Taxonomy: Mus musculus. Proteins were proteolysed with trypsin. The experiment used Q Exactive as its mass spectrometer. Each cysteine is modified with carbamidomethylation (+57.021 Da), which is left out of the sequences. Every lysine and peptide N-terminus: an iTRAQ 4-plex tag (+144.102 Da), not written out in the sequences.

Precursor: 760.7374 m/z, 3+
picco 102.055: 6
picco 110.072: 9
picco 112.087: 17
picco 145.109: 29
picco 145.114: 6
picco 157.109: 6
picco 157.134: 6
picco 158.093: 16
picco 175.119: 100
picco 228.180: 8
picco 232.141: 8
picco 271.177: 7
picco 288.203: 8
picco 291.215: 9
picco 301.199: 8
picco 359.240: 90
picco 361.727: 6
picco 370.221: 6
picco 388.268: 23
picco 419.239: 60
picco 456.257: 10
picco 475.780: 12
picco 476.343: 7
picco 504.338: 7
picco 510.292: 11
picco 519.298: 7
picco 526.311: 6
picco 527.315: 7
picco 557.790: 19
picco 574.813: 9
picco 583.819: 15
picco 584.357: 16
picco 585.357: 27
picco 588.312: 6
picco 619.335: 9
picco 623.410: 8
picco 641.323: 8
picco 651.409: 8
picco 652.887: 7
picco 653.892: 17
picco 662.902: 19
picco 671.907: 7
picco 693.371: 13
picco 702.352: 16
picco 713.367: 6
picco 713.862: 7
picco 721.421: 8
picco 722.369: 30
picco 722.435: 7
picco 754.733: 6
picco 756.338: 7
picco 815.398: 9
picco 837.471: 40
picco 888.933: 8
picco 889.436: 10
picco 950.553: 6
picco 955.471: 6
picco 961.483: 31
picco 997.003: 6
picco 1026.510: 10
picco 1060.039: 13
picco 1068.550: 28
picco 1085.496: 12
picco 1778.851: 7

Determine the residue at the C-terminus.
R (arginine).

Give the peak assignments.
y1 = 175.119 | y2 = 288.203 | y3 = 359.240 | y5 = 588.312 | y6 = 702.352 | y10++ = 557.790 | y13++ = 722.369 | y15++ = 815.398 | y16++ = 888.933 | b1 = 232.141 | b2 = 504.338 | b3 = 651.409 | b4++ = 361.727 | b5 = 837.471 | b5++ = 419.239 | b6 = 950.553 | b6++ = 475.780 | b7++ = 519.298 | b8++ = 583.819 | b9++ = 619.335 | b15++ = 961.483 | b16++ = 997.003 | y1-H2O = 157.109 | y1-NH3 = 158.093 | y2-NH3 = 271.177 | y4-H2O = 456.257 | y8-NH3 = 955.471 | y9-NH3 = 1026.510 | y13-H2O++ = 713.367 | y13-NH3++ = 713.862 | b7-H2O++ = 510.292 | b8-H2O++ = 574.813 | a2 = 476.343 | a3 = 623.410 | precursor-H2O+++ = 754.733 | Imm-E = 102.055 | Imm-R-NH3 = 112.087 | whole tag = 145.109 | y16++ 13C = 889.436

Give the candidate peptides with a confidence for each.
SKFADLSEAANRNNDALR [99%]

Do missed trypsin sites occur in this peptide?
Total missed: 2 (after K2 and R12).

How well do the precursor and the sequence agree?
The m/z calculates to 760.7360, so the error is +1.8 ppm.

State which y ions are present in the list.
y1, y2, y3, y5, y6, y10, y13, y15 and y16.